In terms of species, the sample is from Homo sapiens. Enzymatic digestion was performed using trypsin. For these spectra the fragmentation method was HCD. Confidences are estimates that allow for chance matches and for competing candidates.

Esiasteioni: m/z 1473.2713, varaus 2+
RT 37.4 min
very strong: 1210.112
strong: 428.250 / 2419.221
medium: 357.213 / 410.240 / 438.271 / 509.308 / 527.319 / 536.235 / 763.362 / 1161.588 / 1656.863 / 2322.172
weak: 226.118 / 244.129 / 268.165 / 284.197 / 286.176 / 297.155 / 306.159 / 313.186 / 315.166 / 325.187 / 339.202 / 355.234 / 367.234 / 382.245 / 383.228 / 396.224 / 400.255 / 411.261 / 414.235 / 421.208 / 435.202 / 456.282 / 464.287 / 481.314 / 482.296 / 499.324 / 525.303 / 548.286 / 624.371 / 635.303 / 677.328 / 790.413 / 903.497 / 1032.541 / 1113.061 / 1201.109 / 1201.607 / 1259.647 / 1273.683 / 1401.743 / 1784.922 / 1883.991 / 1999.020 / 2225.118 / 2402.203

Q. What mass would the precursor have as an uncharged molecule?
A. Mass (neutral) 2944.528 Da, computed as (m/z − 1.00728) × 2.

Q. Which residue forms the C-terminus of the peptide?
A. R (arginine).

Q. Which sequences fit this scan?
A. AATLAVPPPEDVQPSAQQLELLELEMR
Probability: 99%

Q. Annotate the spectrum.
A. 1210.11: y21²⁺; 2419.22: y21; 428.25: b5; 509.31: b6-H2O; 1656.86: y14; 410.24: b5-H2O; 1161.59: y20²⁺; 527.32: b6; 357.21: b4; 536.24: int. PPPED; 2322.17: y20; 1883.99: y16; 339.20: b4-H2O; 400.26: a5; 2225.12: y19; 1113.06: y19²⁺; 499.32: a6; 1201.61: y21-NH3²⁺; 1784.92: y15; 677.33: y5; 635.30: int. PPPEDV; 903.50: y7; 306.16: y2; 1259.65: y22²⁺; 548.29: y4; 286.18: int. ATL; 268.17: int. AVP; 244.13: b3; 421.21: int. PPPE; 226.12: b3-H2O; 790.41: y6; 435.20: y3; 624.37: b7; 1201.11: y21-H2O²⁺; 1999.02: y17; 1032.54: y8; 325.19: int. VQP; 1273.68: y10; 2402.20: y21-NH3; 284.20: int. LAV; 1401.74: y11

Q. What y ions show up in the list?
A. y2, y3, y4, y5, y6, y7, y8, y10, y11, y14, y15, y16, y17, y19, y20, y21 and y22.